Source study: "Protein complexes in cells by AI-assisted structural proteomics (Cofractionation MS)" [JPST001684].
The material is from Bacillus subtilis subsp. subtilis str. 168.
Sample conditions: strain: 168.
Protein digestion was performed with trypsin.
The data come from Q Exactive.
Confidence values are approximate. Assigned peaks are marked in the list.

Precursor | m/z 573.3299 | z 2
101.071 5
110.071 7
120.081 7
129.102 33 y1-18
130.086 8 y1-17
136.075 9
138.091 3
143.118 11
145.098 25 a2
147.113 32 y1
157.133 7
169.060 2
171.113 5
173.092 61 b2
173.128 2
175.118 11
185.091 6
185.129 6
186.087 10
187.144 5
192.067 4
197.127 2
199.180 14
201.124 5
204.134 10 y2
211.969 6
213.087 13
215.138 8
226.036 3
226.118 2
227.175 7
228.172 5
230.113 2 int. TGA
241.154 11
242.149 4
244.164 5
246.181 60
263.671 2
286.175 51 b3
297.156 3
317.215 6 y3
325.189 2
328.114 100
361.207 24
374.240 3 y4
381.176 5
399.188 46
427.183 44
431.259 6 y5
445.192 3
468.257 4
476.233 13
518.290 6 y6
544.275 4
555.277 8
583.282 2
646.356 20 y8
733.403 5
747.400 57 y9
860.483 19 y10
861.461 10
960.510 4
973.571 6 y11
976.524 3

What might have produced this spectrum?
{"TALITGASGGIGK": "99%"}